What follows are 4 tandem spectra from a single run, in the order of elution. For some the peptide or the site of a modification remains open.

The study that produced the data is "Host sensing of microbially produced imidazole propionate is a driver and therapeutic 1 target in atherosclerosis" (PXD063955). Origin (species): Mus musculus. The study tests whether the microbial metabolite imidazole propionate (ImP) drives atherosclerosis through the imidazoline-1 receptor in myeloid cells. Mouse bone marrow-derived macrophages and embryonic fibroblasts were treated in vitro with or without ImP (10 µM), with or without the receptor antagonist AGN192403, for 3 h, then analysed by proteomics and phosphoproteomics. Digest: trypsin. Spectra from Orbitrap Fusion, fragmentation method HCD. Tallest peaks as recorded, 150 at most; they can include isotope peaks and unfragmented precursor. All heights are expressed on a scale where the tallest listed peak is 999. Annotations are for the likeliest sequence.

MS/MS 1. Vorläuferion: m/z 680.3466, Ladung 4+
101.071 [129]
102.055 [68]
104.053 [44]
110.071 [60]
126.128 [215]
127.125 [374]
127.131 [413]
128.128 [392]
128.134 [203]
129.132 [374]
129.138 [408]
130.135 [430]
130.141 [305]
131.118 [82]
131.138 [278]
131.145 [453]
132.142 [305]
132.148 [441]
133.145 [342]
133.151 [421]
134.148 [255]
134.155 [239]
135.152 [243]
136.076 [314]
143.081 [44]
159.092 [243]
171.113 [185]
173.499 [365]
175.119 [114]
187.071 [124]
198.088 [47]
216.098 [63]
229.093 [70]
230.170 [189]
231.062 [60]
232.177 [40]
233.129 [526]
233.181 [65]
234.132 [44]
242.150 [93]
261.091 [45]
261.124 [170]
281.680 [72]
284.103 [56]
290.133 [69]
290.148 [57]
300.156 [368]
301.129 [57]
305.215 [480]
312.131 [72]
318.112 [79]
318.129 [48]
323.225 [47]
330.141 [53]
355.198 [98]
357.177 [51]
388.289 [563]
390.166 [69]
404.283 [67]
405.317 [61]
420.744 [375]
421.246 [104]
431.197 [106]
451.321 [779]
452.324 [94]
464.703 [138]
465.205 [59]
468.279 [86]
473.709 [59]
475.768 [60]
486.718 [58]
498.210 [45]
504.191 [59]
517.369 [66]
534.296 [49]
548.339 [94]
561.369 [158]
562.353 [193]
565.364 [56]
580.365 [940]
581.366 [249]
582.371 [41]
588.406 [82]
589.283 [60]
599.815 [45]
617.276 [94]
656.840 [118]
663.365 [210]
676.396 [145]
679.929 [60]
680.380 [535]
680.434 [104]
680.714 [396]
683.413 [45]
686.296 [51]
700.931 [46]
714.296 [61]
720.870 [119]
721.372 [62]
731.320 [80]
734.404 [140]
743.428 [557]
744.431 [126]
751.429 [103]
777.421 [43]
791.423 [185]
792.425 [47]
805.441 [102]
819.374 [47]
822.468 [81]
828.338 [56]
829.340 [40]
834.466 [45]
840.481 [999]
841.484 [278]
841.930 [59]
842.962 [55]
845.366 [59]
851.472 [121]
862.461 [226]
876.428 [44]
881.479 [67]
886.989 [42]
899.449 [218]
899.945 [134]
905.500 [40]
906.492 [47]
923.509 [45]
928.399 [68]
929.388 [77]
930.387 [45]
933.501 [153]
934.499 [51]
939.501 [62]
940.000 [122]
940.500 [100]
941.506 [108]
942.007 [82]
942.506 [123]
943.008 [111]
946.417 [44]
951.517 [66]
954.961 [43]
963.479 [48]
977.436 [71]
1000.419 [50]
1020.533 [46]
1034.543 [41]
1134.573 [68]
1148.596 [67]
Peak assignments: y1 451.321, y2 580.365, y3 743.428, y4 840.481, y4++ 420.744, y6++ 700.931, y9++ 851.472, y10++ 886.989, y12+++ 663.365, b2 171.113, b3 300.156, b4 431.197, b5 617.276, b6 731.320, b7 845.366, b8 946.417, y2-H2O 562.353, y2-H2O++ 281.680, y4-H2O 822.468, y5-NH3 951.517, y5-H2O++ 475.768, y9-NH3++ 842.962, b6-NH3 714.296, b7-NH3 828.338, b8-H2O 928.399, b8-NH3 929.388, b9-NH3 1000.419, a5 589.283, internal-AA 143.081, internal-GE 187.071, internal-NT-H2O 198.088, internal-NT 216.098, internal-NN 229.093, internal-DD 231.062, internal-PY-CO 233.129, internal-EM 261.091, internal-PY 261.124, internal-MW-CO 290.133, internal-WN 301.129, internal-NNT-H2O 312.131, internal-GEM 318.112, internal-MW 318.129, internal-NNT 330.141, internal-PYE 390.166, internal-GEMW 504.191, internal-DK(tmtpro) 548.339, internal-K(tmtpro)Q 561.369, internal-DK(tmtpro)Q 676.396, internal-ADDK(tmtpro) 734.404, internal-DDK(tmtpro)Q 791.423, imm. Q 101.071, imm. E 102.055, imm. M 104.053, imm. Y 136.076, imm. W 159.092, intact tag 305.215, reporter ion 126.128, reporter ion 127.125, reporter ion 127.131, reporter ion 128.128, reporter ion 128.134, reporter ion 129.132, reporter ion 129.138, reporter ion 130.135, reporter ion 130.141, reporter ion 131.138, reporter ion 131.145, reporter ion 132.142, reporter ion 132.148, reporter ion 133.145, reporter ion 133.151, reporter ion 134.148, reporter ion 134.155, reporter ion 135.152, internal-PY-CO isotope 234.132, y4++ isotope 421.246, y1 isotope 452.324, y2 isotope 581.366, y2 2nd isotope 582.371, y3 isotope 744.431, internal-DDK(tmtpro)Q isotope 792.425, b7-NH3 isotope 829.340, y4 isotope 841.484, b8-NH3 isotope 930.387
Proposed peptide: LGEMWNNTAADDK(tmtpro)QPYEK(tmtpro)
ID confidence: 0.99
Mass error: -1.6 ppm | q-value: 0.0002

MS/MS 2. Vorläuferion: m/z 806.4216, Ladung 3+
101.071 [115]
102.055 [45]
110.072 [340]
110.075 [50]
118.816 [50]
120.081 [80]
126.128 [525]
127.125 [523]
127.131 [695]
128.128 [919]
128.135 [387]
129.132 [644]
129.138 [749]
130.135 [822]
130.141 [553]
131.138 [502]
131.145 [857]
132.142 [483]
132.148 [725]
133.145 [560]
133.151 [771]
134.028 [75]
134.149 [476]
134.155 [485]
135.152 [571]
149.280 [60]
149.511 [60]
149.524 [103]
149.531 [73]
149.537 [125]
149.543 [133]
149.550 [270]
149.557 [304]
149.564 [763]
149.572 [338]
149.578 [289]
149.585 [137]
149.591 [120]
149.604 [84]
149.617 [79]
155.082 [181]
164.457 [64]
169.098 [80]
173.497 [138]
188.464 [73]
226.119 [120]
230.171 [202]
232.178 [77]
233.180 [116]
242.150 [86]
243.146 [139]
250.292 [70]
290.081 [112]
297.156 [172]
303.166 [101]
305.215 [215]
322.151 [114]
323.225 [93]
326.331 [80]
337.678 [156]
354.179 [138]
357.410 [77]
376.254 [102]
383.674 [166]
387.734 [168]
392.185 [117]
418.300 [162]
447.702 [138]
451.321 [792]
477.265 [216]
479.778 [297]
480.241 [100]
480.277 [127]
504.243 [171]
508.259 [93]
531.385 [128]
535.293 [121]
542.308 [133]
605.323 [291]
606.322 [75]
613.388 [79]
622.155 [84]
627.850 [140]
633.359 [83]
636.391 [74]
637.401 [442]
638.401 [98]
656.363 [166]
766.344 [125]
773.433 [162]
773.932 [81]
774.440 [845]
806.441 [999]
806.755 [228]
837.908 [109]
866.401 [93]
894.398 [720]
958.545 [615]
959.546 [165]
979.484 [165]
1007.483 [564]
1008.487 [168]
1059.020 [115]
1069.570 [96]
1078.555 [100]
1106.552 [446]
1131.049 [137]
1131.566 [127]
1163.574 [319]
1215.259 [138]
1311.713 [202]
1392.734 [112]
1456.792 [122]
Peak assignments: y1 451.321, y2 637.401, y3++ 387.734, y5 958.545, y5++ 479.778, y8++ 627.850, y9 1311.713, y9++ 656.363, b2 477.265, b3 605.323, b5 894.398, b6 1007.483, b7 1106.552, b8 1163.574, y6-NH3 1069.570, y6-NH3++ 535.293, a5 866.401, a6 979.484, a7 1078.555, internal-GPA 226.119, internal-PAQ 297.156, internal-PSH 322.151, internal-GPAQ 354.179, imm. Q 101.071, imm. H 110.072, intact tag 305.215, reporter ion 126.128, reporter ion 127.125, reporter ion 127.131, reporter ion 128.128, reporter ion 128.135, reporter ion 129.132, reporter ion 129.138, reporter ion 130.135, reporter ion 130.141, reporter ion 131.138, reporter ion 131.145, reporter ion 132.142, reporter ion 132.148, reporter ion 133.145, reporter ion 133.151, reporter ion 134.149, reporter ion 134.155, reporter ion 135.152, y5++ isotope 480.277, b3 isotope 606.322, y2 isotope 638.401, y5 isotope 959.546, b6 isotope 1008.487
Proposed peptide: (tmtpro)-GDQC(cam)Q(deam)LVGPAQPSHWK(tmtpro)
ID confidence: 0.80
Other contenders: (tmtpro)-GDQ(deam)C(cam)QLVGPAQPSHWK(tmtpro) - 0.20

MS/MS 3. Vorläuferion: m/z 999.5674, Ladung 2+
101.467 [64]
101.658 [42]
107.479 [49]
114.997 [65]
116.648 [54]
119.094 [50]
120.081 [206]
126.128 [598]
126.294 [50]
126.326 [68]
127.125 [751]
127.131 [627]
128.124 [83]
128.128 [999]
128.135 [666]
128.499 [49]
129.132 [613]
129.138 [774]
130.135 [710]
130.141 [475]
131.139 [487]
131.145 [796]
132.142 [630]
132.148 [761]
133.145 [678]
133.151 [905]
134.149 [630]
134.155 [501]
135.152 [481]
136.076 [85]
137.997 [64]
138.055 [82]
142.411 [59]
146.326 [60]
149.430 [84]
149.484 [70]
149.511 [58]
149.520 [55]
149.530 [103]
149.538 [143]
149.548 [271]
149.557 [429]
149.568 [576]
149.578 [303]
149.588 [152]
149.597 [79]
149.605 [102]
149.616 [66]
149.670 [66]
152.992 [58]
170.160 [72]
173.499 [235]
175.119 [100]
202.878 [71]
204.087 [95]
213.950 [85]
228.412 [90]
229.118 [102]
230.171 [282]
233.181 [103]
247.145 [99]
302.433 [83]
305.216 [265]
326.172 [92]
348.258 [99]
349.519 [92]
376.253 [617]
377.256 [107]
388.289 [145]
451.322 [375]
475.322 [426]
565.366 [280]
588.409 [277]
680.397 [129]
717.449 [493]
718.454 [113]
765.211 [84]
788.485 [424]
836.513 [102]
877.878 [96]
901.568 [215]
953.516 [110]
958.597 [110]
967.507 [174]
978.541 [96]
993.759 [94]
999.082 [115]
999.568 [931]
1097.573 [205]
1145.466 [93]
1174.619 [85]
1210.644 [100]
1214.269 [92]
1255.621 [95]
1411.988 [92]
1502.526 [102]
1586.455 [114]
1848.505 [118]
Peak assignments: y1 451.322, y2 565.366, y3 680.397, y5 953.516, y7 1097.573, y8 1210.644, b1 376.253, b2 475.322, b3 588.409, b4 717.449, b5 788.485, b6 901.568, b7 958.597, a1 348.258, parent++ 999.568, intact tag 305.216, reporter ion 126.128, reporter ion 127.125, reporter ion 127.131, reporter ion 128.124, reporter ion 128.128, reporter ion 128.135, reporter ion 129.132, reporter ion 129.138, reporter ion 130.135, reporter ion 130.141, reporter ion 131.139, reporter ion 131.145, reporter ion 132.142, reporter ion 132.148, reporter ion 133.145, reporter ion 133.151, reporter ion 134.149, reporter ion 134.155, reporter ion 135.152, b1 isotope 377.256, b4 isotope 718.454
Proposed peptide: (tmtpro)-AVLEALGSC(cam)LN(deam)NK(tmtpro)
ID confidence: 0.98
Mass error: +4.5 ppm | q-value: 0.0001

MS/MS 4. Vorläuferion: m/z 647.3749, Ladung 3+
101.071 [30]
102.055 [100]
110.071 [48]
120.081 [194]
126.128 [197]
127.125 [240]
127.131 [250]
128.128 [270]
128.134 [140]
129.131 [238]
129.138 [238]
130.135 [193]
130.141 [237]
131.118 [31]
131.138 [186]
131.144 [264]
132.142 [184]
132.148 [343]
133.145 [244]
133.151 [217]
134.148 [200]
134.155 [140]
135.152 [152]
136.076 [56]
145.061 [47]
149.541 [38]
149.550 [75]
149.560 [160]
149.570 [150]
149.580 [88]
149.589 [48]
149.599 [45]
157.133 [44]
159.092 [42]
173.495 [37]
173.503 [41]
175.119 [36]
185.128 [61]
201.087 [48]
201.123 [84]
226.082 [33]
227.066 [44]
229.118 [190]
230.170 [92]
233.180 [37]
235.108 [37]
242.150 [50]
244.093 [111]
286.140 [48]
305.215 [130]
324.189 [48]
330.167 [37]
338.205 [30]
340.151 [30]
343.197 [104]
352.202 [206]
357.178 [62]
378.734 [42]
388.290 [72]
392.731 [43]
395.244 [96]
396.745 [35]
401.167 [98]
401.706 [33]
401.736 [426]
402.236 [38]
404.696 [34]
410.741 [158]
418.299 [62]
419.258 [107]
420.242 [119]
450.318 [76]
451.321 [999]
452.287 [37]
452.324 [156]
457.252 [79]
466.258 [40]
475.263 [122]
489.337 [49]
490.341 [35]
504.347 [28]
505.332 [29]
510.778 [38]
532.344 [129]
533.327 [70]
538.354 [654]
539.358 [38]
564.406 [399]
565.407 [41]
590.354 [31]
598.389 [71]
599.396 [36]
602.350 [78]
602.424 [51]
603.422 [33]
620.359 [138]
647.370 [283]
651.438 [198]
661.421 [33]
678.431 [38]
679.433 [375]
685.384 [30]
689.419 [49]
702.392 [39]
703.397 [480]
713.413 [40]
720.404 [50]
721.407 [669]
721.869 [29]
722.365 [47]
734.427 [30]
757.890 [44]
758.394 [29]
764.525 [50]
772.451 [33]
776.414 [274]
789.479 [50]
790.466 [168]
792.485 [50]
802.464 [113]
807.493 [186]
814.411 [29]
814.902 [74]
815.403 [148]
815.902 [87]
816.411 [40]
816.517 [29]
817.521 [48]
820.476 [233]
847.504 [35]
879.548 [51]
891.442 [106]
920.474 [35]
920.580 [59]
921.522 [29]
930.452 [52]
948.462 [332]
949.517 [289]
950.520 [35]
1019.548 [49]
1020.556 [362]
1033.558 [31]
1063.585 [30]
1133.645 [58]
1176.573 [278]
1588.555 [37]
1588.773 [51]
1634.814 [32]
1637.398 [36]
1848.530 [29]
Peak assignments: y1 451.321, y2 564.406, y3 679.433, y4 807.493, y5 920.580, b1 420.242, b2 533.327, b3 620.359, b4 721.407, b5 820.476, b6 949.517, b7 1020.556, b8 1133.645, y3-H2O 661.421, y4-H2O 789.479, y4-NH3 790.466, b3-H2O 602.350, b4-H2O 703.397, b5-H2O 802.464, a2 505.332, a5 792.485, a6 921.522, internal-TVE 330.167, internal-LQN(deam) 357.178, imm. Q 101.071, imm. E 102.055, intact tag 305.215, reporter ion 126.128, reporter ion 127.125, reporter ion 127.131, reporter ion 128.128, reporter ion 128.134, reporter ion 129.131, reporter ion 129.138, reporter ion 130.135, reporter ion 130.141, reporter ion 131.138, reporter ion 131.144, reporter ion 132.142, reporter ion 132.148, reporter ion 133.145, reporter ion 133.151, reporter ion 134.148, reporter ion 134.155, reporter ion 135.152, y1 isotope 452.324, y2 isotope 565.407, b6 isotope 950.520
Proposed peptide: (tmtpro)-DLSTVEALQN(deam)LK(tmtpro)
ID confidence: 0.99
Mass error: -4.9 ppm | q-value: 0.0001